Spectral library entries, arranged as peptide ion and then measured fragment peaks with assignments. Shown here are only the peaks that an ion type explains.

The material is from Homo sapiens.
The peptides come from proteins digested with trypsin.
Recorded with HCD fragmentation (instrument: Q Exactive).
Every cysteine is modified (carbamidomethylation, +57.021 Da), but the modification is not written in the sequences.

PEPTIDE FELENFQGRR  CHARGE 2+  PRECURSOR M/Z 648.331
(277.119) 1000 b2
(175.119) 885 y1
(510.274) 790 y8 2+
(249.124) 711 a2
(389.210) 449 y6 2+
(1002.513) 388 y8-NH3
(760.386) 340 y6-NH3
(889.427) 331 y7-NH3
(639.816) 288 prec-NH3 2+
(371.216) 207 y3-NH3
(639.322) 187 prec-H2O 2+
(499.274) 162 y4-NH3
(243.135) 149 internal EL
(390.205) 142 b3
(646.344) 135 y5-NH3
(574.795) 135 y9 2+
(215.139) 132 internal EL-CO
(1131.565) 101 y9-NH3
(158.093) 99 y1-NH3
(777.414) 91 y6
(1019.540) 82 y8
(453.732) 78 y7 2+
(501.761) 74 y8-NH3 2+
Assignment confidence: very strong